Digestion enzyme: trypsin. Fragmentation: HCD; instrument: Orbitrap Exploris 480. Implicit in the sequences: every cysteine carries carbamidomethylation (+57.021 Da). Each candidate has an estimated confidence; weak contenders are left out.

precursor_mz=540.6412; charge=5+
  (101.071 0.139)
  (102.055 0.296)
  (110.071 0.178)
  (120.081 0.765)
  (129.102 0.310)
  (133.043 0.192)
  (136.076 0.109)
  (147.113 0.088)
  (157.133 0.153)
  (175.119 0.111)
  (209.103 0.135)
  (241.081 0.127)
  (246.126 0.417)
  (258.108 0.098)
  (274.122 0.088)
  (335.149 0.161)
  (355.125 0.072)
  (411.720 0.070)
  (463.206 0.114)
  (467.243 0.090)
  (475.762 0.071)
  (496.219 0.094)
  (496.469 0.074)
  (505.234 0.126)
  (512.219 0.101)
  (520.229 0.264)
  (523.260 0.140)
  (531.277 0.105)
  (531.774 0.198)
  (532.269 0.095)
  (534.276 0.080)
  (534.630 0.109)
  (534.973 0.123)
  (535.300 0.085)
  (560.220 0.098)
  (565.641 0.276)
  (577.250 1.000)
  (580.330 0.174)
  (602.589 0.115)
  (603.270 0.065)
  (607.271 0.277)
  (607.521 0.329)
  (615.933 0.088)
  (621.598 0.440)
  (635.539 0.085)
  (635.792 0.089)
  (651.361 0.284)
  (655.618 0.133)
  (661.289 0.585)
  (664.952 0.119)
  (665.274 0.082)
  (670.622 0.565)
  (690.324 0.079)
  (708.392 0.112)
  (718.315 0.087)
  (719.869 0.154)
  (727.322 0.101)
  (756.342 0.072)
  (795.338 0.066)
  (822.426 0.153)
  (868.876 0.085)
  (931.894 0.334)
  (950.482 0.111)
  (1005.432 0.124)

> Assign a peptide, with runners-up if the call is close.
CLFDRQCAHVCRSDGFIGGQCR, probability 99%

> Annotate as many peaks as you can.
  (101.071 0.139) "Imm-Q"
  (102.055 0.296) "?"
  (110.071 0.178) "Imm-H"
  (120.081 0.765) "Imm-F"
  (129.102 0.310) "?"
  (133.043 0.192) "a1"
  (136.076 0.109) "?"
  (147.113 0.088) "?"
  (157.133 0.153) "?"
  (175.119 0.111) "y1"
  (209.103 0.135) "AH internal"
  (241.081 0.127) "?"
  (246.126 0.417) "a2"
  (258.108 0.098) "?"
  (274.122 0.088) "b2"
  (335.149 0.161) "y2"
  (355.125 0.072) "?"
  (411.720 0.070) "?"
  (463.206 0.114) "y3"
  (467.243 0.090) "?"
  (475.762 0.071) "?"
  (496.219 0.094) "y9-18(2+)"
  (496.469 0.074) "?"
  (505.234 0.126) "y9(2+)"
  (512.219 0.101) "?"
  (520.229 0.264) "y4"
  (523.260 0.140) "?"
  (531.277 0.105) "?"
  (531.774 0.198) "?"
  (532.269 0.095) "?"
  (534.276 0.080) "?"
  (534.630 0.109) "?"
  (534.973 0.123) "?"
  (535.300 0.085) "?"
  (560.220 0.098) "y5-17"
  (565.641 0.276) "?"
  (577.250 1.000) "y5"
  (580.330 0.174) "?"
  (602.589 0.115) "b14(3+)"
  (603.270 0.065) "?"
  (607.271 0.277) "?"
  (607.521 0.329) "?"
  (615.933 0.088) "?"
  (621.598 0.440) "b15(3+)"
  (635.539 0.085) "?"
  (635.792 0.089) "?"
  (651.361 0.284) "?"
  (655.618 0.133) "?"
  (661.289 0.585) "?"
  (664.952 0.119) "?"
  (665.274 0.082) "?"
  (670.622 0.565) "b16(3+)"
  (690.324 0.079) "?"
  (708.392 0.112) "?"
  (718.315 0.087) "?"
  (719.869 0.154) "?"
  (727.322 0.101) "b18(3+)"
  (756.342 0.072) "y13(2+)"
  (795.338 0.066) "?"
  (822.426 0.153) "?"
  (868.876 0.085) "?"
  (931.894 0.334) "b15(2+)"
  (950.482 0.111) "?"
  (1005.432 0.124) "b16(2+)"

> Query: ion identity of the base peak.
The signal at m/z 577.250 corresponds to y5, namely the last 5 residues (GGQCR), charge 1+.

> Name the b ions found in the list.
b2, b14, b15, b16 and b18.

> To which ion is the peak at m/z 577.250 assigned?
It is y5 at m/z 577.250: the last 5 residues (GGQCR), charge 1+.

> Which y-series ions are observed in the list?
y1, y2, y3, y4, y5, y9 and y13.